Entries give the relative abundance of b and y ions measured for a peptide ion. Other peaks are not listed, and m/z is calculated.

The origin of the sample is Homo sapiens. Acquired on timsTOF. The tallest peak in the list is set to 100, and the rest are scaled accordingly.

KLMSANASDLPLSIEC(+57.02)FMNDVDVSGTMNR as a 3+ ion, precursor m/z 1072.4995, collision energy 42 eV
373.23 25 b3
420.20 23 y3
459.72 28 b9++
578.27 25 y5
621.33 33 b12++
645.34 12 b6
664.85 56 b13++
665.30 100 y6
669.79 59 y12++
716.38 4 b7
721.39 16 b14++
743.33 55 y13++
764.37 67 y7
803.41 24 b8
879.40 35 y8
887.86 26 y15++
918.43 56 b9
939.46 27 b17++
978.47 12 y9
987.92 24 y17++
1031.52 38 b10
1062.00 33 b19++
1093.49 30 y10
1119.52 40 b20++
1169.05 36 b21++
1207.54 25 y11
1241.66 17 b12
1276.10 33 b23++
1319.61 35 b24++
1338.58 16 y12
1348.12 17 b25++
1441.77 16 b14

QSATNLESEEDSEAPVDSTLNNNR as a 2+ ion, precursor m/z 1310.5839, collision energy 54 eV
517.25 90 y4
731.38 67 y6
744.35 81 b7
818.41 71 y7
831.38 100 b8
1032.51 70 y9
1129.56 84 y10
1200.60 61 y11
1204.50 75 b11

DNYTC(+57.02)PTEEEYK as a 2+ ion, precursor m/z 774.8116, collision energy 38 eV
230.08 46 b2
393.14 100 b3
439.22 50 y3
494.19 36 b4
568.26 16 y4
697.30 34 y5
751.27 50 b6
798.35 7 y6
895.40 93 y7
1055.44 55 y8
1156.48 38 y9
1319.55 49 y10

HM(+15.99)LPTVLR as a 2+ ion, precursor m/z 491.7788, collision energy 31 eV
285.10 12 b2
288.20 28 y2
387.27 27 y3
398.19 41 b3
488.32 11 y4
585.37 26 y5
695.35 47 b6
698.46 100 y6
845.49 26 y7

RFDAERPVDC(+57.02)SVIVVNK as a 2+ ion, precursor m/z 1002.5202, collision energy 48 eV
419.20 83 b3
918.51 68 y8
971.51 18 b8
1033.53 100 y9
1086.53 92 b9
1385.76 38 y12

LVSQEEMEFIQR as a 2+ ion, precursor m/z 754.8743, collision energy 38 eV
303.18 29 y2
416.26 51 y3
428.25 16 b4
557.29 23 b5
563.33 100 y4
686.34 31 b6
692.37 32 y5
817.38 28 b7
823.41 57 y6
952.46 19 y7
1081.50 30 y8
1093.49 6 b9
1209.56 28 y9
1296.59 18 y10

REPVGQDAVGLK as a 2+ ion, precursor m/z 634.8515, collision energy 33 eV
317.22 100 y3
416.29 79 y4
482.27 95 b4
487.32 32 y5
782.38 51 b7
983.55 50 y10
1009.51 29 b10

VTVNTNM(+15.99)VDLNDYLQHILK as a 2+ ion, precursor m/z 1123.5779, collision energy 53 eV
638.40 99 y5
776.36 55 b7
875.43 65 b8
914.55 43 y7
1029.57 100 y8
1470.80 41 y12

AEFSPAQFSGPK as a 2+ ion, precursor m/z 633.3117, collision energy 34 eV
348.16 100 b3
388.22 40 y4
535.29 80 y5
663.35 18 y6
734.38 56 y7
831.44 65 y8
918.47 63 y9
1065.54 47 y10

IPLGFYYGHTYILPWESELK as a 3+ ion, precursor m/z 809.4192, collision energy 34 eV
260.20 33 y2
444.73 54 y7++
575.29 40 b10++
656.82 100 b11++
689.87 58 y11++
713.36 79 b12++
769.91 28 b13++
786.91 37 y13++
791.39 23 y6
888.45 48 y7
911.47 20 b15++
1001.53 26 y8
1048.53 23 b9
1052.01 66 y17++
1108.56 57 y18++
1538.80 12 b13

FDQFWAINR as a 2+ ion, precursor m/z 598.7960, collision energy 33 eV
391.16 56 b3
402.25 33 y3
473.28 52 y4
538.23 47 b4
659.36 100 y5
724.31 37 b5
795.35 29 b6
806.43 61 y6
934.49 17 y7
1049.52 20 y8

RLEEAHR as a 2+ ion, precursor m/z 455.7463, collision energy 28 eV
383.21 51 y3
399.24 79 b3
512.26 96 y4
528.28 100 b4
599.31 63 b5
641.30 87 y5
736.37 26 b6
754.38 86 y6